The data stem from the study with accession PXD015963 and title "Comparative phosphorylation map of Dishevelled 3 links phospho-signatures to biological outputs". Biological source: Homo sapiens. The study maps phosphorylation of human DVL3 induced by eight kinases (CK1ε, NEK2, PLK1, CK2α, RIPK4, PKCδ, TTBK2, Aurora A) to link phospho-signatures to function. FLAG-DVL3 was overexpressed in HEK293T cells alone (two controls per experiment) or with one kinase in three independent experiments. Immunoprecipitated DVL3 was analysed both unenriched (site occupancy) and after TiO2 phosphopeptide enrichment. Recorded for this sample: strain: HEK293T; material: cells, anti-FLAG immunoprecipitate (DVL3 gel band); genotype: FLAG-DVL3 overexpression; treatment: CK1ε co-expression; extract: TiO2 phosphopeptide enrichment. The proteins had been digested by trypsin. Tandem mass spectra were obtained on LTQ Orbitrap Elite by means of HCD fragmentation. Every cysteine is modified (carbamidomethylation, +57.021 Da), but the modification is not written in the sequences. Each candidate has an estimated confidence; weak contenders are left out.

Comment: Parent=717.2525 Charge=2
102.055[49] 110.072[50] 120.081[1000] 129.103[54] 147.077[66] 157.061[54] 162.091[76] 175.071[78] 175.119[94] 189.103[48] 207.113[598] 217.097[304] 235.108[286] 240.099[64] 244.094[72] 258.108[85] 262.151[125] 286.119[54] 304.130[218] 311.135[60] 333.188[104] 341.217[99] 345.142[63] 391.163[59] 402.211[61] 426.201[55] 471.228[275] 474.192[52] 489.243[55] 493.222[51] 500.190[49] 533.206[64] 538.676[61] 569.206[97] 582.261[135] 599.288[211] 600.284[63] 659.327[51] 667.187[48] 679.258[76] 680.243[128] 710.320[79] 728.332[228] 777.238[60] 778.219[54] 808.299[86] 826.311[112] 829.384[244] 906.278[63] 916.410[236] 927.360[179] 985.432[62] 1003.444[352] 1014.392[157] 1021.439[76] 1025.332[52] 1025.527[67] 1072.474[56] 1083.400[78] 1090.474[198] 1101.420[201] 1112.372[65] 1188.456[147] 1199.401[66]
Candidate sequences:
* FSSSTEQS[+79.9663]S[+79.9663]ASR: 98%
Modified residues: phosphorylation on S8 and phosphorylation on S9 | Mass error: -0.3 ppm | Matched intensity: 56% | Bond coverage: 8 of 11 | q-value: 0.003 | Measured neutral mass: 1432.490 Da | Order not fixed by the main ion series: F1-S2, T5-Q7
Ions assigned:
| m/z | ion |
|---|---|
| 102.055 | imm(E) |
| 120.081 | imm(F) |
| 147.077 | int SS-CO |
| 157.061 | int SS-H2O |
| 175.071 | int SS |
| 175.119 | y1 |
| 207.113 | a2 |
| 217.097 | b2-H2O |
| 235.108 | b2 |
| 240.099 | int EQ-H2O |
| 258.108 | int EQ |
| 262.151 | y2 |
| 304.130 | b3-H2O |
| 333.188 | y3 |
| 391.163 | b4-H2O |
| 402.211 | y4-H3PO4 |
| 500.190 | y4 |
| 569.206 | y5-H3PO4 |
| 667.187 | y5 |
| 777.238 | y6-H2O |
| 778.219 | y6-NH3 |
| 826.311 | y7-H3PO4 |
| 906.278 | y7-H2O |
| 927.360 | y8-H3PO4 |
| 1014.392 | y9-H3PO4 |
| 1025.332 | y8 |
| 1101.420 | y10-H3PO4 |
| 1112.372 | y9 |
| 1188.456 | y11-H3PO4 |
| 1199.401 | y10 |